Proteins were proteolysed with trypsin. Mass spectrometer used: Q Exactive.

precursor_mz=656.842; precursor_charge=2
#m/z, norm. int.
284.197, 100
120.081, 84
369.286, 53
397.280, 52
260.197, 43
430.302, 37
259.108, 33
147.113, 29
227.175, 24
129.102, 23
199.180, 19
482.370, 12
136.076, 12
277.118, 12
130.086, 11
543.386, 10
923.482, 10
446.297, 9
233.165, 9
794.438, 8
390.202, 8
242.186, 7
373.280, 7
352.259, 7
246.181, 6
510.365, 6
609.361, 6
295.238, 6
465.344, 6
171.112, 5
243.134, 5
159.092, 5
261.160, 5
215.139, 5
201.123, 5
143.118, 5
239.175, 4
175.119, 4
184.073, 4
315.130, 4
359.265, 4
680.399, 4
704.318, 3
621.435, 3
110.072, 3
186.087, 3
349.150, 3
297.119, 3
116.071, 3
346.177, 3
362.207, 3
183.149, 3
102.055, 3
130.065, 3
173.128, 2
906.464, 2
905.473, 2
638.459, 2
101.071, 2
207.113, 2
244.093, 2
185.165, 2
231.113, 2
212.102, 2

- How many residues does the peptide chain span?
  The peptide is 11 residues long.

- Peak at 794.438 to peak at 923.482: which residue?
  The spacing of 129.044 matches glutamate (E), whose residue mass is 129.043.

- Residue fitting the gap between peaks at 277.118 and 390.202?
  Subtraction gives 113.084, which matches the residue mass of leucine or isoleucine (L/I) (113.084).

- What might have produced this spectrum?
  (ac)-SFLENAYSLVK
Reliability: 99%

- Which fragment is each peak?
  a(1) 102.055; F immonium 120.081; y(1)-H2O 129.102; y(1)-NH3 130.086; Y immonium 136.076; y(1) 147.113; y(2) 246.181; b(2)-H2O 259.108; b(2) 277.118; int(ENA-H2O) 297.119; int(ENA) 315.130; int(NAY) 349.150; y(3) 359.265; a(3) 362.207; b(3) 390.202; y(4) 446.297; y(5) 609.361; y(6) 680.399; b(6) 704.318; y(7) 794.438; y(8)-H2O 905.473; y(8)-NH3 906.464; y(8) 923.482

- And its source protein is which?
  Coatomer subunit beta (NCU04404, Q7RZ70), residues 2 to 12.

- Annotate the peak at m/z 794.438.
  The identity of the m/z 794.438 peak is y(7): the last 7 residues (NAYSLVK), charge 1+.

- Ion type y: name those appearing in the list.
  y1, y2, y3, y4, y5, y6, y7 and y8.

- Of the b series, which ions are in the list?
  b2, b3 and b6.